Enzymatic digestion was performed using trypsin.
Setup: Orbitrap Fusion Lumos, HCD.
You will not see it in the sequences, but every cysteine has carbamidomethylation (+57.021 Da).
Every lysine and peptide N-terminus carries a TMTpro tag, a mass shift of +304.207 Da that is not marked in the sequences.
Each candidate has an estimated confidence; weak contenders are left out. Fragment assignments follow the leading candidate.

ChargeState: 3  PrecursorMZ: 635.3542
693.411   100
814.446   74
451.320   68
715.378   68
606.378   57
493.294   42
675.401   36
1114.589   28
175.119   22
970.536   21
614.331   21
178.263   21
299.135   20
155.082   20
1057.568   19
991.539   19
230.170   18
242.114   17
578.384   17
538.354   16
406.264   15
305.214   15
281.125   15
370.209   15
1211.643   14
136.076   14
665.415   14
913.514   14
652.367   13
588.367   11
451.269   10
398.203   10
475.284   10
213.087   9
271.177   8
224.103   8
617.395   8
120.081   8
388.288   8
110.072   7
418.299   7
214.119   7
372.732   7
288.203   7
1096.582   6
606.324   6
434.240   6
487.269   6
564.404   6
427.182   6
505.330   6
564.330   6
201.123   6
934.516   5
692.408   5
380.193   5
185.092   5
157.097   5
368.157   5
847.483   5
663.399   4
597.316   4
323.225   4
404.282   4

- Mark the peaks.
  175.119 (y1) | 288.203 (y2) | 451.269 (y3) | 614.331 (y4) | 715.378 (y5) | 814.446 (y6) | 913.514 (y7) | 970.536 (y8) | 1057.568 (y9) | 1114.589 (y10) | 1211.643 (y11) | 606.324 (y11(2+)) | 406.264 (b1) | 493.294 (b2) | 606.378 (b3) | 693.411 (b4) | 847.483 (b6) | 934.516 (b7) | 991.539 (b8) | 271.177 (y2-17) | 434.240 (y3-17) | 1096.582 (y10-18) | 597.316 (y11-18(2+)) | 475.284 (b2-18) | 588.367 (b3-18) | 675.401 (b4-18) | 578.384 (a3) | 665.415 (a4) | 155.082 (int. PG) | 157.097 (int. GV) | 185.092 (int. SP) | 201.123 (int. SL) | 224.103 (int. SPG-18) | 242.114 (int. SPG) | 299.135 (int. PGSG) | 398.203 (int. PGSGV) | 136.076 (Y immonium) | 305.214 (tag ion)

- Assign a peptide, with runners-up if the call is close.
  TSLSPGSGVVTYYLR, probability 99%

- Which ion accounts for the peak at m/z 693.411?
  Ion: b4. m/z: 693.411. Corresponds to the first 4 residues (TSLS), charge 1+.

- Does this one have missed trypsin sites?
  Missed cleavages: none.